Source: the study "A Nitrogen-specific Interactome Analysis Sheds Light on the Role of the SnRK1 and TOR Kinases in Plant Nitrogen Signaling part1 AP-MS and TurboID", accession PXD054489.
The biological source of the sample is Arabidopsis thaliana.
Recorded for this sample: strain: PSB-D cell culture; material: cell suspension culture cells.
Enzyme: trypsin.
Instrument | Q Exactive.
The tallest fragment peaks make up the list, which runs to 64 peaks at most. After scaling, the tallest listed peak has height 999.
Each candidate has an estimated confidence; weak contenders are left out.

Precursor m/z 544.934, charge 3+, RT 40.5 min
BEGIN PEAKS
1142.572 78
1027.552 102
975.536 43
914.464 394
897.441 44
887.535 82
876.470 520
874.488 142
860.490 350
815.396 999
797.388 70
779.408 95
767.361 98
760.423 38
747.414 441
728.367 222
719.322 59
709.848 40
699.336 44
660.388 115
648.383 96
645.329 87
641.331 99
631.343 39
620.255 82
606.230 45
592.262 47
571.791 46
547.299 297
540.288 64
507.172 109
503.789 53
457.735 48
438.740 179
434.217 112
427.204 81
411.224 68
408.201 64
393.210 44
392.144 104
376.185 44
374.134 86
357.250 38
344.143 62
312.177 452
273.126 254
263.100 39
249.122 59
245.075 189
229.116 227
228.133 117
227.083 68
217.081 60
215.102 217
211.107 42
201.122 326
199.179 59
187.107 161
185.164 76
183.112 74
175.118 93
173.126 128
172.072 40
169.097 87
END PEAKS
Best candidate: VDEFN[Deamidated]LVSSTIDHR
Confidence: 99%
Calculated mass: 1631.7791 Da
Share of listed intensity explained: 55%
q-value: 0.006
Ions assigned:
* 175.118 = y1 +R
* 312.177 = y2 +H
* 427.204 = y3 +D
* 540.288 = y4 +I
* 641.331 = y5 +T
* 728.367 = y6 +S
* 815.396 = y7 +S
* 408.201 = y7 2+
* 914.464 = y8 +V
* 457.735 = y8 2+
* 1027.552 = y9 +L
* 1142.572 = y10 +N[Deamidated]
* 571.791 = y10 2+
* 645.329 = y11 2+ +F
* 709.848 = y12 2+ +E
* 767.361 = y13 2+ +D
* 215.102 = b2 +VD
* 344.143 = b3 +E
* 606.230 = b5 +FN[Deamidated]
* 719.322 = b6 +L
* 797.388 = y7-H2O
* 897.441 = y8-NH3
* 187.107 = a2
* 201.122 = internal N[Deamidated]L-CO
* 217.081 = internal DE-CO
* 229.116 = internal N[Deamidated]L
* 245.075 = internal DE
* 263.100 = internal FN[Deamidated]
* 374.134 = internal DEF-H2O
* 376.185 = internal FN[Deamidated]L
* 392.144 = internal DEF
* 507.172 = internal DEFN[Deamidated]